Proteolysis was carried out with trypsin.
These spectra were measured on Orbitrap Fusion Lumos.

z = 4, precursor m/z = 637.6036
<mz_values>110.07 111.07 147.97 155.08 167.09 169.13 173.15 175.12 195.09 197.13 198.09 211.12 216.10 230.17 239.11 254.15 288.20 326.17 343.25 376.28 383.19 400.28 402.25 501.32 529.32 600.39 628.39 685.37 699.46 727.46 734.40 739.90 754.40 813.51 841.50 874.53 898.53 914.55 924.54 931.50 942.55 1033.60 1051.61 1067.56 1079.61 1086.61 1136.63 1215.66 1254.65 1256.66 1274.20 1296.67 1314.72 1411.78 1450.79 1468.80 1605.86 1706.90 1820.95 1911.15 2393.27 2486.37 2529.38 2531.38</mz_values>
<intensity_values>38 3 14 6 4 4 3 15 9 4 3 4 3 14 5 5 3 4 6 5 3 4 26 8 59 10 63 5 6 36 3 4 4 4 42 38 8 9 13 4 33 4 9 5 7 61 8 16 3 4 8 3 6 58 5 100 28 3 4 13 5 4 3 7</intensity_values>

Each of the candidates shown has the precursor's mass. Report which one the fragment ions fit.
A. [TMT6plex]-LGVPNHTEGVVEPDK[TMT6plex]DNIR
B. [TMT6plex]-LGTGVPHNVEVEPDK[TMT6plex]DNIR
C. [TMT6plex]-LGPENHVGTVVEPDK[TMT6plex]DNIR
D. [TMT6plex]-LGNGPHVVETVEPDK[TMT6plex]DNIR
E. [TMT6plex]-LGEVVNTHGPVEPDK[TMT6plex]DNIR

(E)

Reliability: almost certain
Peak assignments: 1468.80 -> y(11) | 628.39 -> b(4) | 1086.61 -> y(7) | 529.32 -> b(3) | 1411.78 -> y(10) | 841.50 -> b(6) | 874.53 -> y(5) | 110.07 -> imm. H | 727.46 -> b(5) | 942.55 -> b(7) | 1605.86 -> y(12) | 402.25 -> y(3) | 1215.66 -> y(8) | 175.12 -> y(1) | 230.17 -> cleaved tag | 924.54 -> b(7)-H2O | 600.39 -> a(4) | 1051.61 -> a(8) | 195.09 -> HG internal | 914.55 -> a(7) | 1136.63 -> b(9) | 1274.20 -> p 2+ | 501.32 -> a(3) | 1079.61 -> b(8) | 155.08 -> GP internal | 699.46 -> a(5) | 1314.72 -> y(9) | 343.25 -> b(1) | 254.15 -> GPV internal | 1450.79 -> y(11)-H2O | 685.37 -> PDK[TMT6plex]D internal | 239.11 -> TH internal | 169.13 -> PV-CO internal | 400.28 -> b(2) | 167.09 -> HG-CO internal | 211.12 -> TH-CO internal | 813.51 -> a(6) | 197.13 -> PV internal | 1820.95 -> y(14) | 326.17 -> PVE internal | 1706.90 -> y(13) | 216.10 -> NT internal | 288.20 -> y(2) | 198.09 -> NT-H2O internal | 383.19 -> GPVE internal